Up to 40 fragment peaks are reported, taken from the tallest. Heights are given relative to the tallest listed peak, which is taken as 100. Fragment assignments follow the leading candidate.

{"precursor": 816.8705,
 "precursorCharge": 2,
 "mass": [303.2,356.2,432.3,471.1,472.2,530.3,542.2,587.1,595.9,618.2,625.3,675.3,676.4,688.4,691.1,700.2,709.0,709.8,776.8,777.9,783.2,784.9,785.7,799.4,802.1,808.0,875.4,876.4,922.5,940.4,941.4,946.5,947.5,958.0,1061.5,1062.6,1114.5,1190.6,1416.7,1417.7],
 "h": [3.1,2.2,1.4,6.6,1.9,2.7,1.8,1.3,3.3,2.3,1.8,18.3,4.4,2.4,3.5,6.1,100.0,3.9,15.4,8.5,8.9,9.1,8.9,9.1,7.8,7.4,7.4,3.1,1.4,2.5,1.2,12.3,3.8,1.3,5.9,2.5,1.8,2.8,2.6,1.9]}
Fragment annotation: 303.2 = y2; 432.3 = y3; 595.9 = y11++; 618.2 = y5; 675.3 = y6; 676.4 = y6 13C; 709.0 = y13++; 808.0 = parent-H2O++; 875.4 = y8; 876.4 = y8 13C; 940.4 = b9-H2O; 946.5 = y9; 947.5 = y9 13C; 1061.5 = y10; 1062.6 = y10 13C; 1190.6 = y11; 1416.7 = y13; 1417.7 = y13 13C
Likeliest peptide: SEPEEDATVGGEEKR
Estimated probability: 99%
PTMs: none; Molecular formula: C65H105N19O30; Calculated mass: 1631.7275 Da; Bond coverage: 9 of 14; Observed mass: 1631.726 Da

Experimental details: Sample organism: Arabidopsis thaliana. Proteins were proteolysed with trypsin. Tandem mass spectra were obtained on LTQ Orbitrap Velos. Expect fragment mass errors of up to 0.5 m/z.